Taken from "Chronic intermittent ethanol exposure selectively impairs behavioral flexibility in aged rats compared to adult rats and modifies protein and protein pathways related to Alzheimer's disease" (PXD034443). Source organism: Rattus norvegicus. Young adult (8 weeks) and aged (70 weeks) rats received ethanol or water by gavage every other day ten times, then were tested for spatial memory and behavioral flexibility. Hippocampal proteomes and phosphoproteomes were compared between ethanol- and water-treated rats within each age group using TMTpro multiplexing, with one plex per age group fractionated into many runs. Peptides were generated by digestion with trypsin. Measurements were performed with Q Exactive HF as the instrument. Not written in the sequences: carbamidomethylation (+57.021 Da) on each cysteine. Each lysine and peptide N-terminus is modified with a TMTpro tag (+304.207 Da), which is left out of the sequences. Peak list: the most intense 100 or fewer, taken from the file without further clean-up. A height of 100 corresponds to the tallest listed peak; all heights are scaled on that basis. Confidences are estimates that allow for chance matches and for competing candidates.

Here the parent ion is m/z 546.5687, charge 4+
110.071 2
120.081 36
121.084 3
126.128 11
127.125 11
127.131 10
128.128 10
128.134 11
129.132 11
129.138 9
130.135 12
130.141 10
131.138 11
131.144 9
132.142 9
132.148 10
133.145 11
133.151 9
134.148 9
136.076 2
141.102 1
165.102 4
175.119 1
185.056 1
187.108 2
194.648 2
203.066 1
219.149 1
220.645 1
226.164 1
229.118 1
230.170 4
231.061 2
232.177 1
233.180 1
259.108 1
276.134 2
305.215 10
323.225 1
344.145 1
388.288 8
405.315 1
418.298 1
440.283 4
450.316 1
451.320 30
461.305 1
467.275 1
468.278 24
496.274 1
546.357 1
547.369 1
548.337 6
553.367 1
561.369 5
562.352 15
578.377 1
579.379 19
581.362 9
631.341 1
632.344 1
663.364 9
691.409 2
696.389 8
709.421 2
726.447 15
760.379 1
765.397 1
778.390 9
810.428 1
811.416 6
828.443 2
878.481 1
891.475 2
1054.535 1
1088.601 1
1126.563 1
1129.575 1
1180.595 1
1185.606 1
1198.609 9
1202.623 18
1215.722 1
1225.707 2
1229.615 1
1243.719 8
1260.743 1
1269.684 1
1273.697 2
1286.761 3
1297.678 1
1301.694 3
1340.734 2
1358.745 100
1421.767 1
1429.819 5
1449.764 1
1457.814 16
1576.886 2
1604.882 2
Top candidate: YIDDKDVFQK
Estimated confidence: 0.99
Lower-ranked matches: nothing close
Modified residues: only the fixed ones
Elemental formula: C82[13C]21H162N16[15N]6O28
Backbone bonds with an ion: 9 of 9
Residues whose order the peaks leave open: none
Identified fragments:
Imm-F: 120.081
Imm-F M+1: 121.084
tag reporter: 126.128
tag reporter: 127.125
tag reporter: 127.131
tag reporter: 128.128
tag reporter: 128.134
tag reporter: 129.132
tag reporter: 129.138
tag reporter: 130.135
tag reporter: 130.141
tag reporter: 131.138
tag reporter: 131.144
tag reporter: 132.142
tag reporter: 132.148
tag reporter: 133.145
tag reporter: 133.151
tag reporter: 134.148
Imm-Y: 136.076
internal-DD-CO: 203.066
y1++: 226.164
internal-ID: 229.118
internal-DD: 231.061
internal-FQ: 276.134
whole tag: 305.215
internal-IDD: 344.145
a1: 440.283
y1: 451.320
b1: 468.278
internal-DK: 548.337
a2: 553.367
y2-H2O: 561.369
y2-NH3: 562.352
y2: 579.379
b2: 581.362
internal-DDK: 663.364
b3: 696.389
y3-NH3: 709.421
y3: 726.447
internal-DDKD: 778.390
b4: 811.416
a5: 1215.722
b5-H2O: 1225.707
b5: 1243.719
b6-H2O: 1340.734
b6: 1358.745
a7: 1429.819
b7: 1457.814
a8: 1576.886
b8: 1604.882